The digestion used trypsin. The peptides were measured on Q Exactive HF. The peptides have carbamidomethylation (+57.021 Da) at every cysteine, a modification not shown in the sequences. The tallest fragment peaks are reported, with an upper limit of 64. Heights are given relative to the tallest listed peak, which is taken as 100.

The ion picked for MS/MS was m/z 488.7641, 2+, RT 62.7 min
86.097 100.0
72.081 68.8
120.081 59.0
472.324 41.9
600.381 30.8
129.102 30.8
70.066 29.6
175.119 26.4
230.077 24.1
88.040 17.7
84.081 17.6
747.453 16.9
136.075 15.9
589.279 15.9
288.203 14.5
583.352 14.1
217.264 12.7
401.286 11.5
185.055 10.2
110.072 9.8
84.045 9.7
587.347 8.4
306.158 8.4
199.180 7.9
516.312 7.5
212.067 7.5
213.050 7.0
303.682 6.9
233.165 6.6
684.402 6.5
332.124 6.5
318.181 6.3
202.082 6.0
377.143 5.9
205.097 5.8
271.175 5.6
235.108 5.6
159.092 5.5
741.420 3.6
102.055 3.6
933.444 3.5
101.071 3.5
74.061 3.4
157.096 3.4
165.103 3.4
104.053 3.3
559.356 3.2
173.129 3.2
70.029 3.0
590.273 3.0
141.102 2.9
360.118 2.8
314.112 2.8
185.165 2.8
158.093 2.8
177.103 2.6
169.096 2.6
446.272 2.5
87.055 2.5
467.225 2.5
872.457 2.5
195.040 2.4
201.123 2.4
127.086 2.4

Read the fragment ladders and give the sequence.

The precursor is at m/z 488.7641, its charge is 2+, and its neutral mass is 975.514 Da.

y ladder as read from the C-terminus, with water plus a proton (19.018) as the base:
y1 175.119: +156.101 = R
y2 288.203: +113.084 = L/I
y3 401.286: +113.083 = L/I
y4 472.324: +71.038 = A
y5 600.381: +128.057 = Q
y6 747.453: +147.072 = F
Gap from the last y ion to MH+: 229.07 = a gap that could be D + N

With a proton (1.007) as the starting point, the b ladder from the N-terminus reads:
b2 230.077: +229.070 = a gap that could be D + N
b3 377.143: +147.066 = F

That gives <229.070>FQALLR; these steps do not settle the rest. L stands for leucine or isoleucine, which have the same mass.

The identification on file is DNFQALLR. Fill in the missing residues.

DN weighs 229.070, for the gap of 229.070.
Calculated mass 975.514 Da; observed 975.514 Da.

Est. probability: 99%
Peak assignments: 84.05 = immonium Q-17; 86.10 = immonium L/I; 87.06 = immonium N; 88.04 = a1; 101.07 = immonium Q; 120.08 = immonium F; 158.09 = y1-17; 175.12 = y1; 202.08 = a2; 212.07 = b2-18; 213.05 = b2-17; 230.08 = b2; 271.18 = y2-17; 288.20 = y2; 360.12 = b3-17; 377.14 = b3; 401.29 = y3; 472.32 = y4; 583.35 = y5-17; 600.38 = y5; 747.45 = y6
Probably mixed in: VKIVATLGPAVEIR (3+), giving 516.31 = y4; 587.35 = y5; 684.40 = y6; 741.42 = y7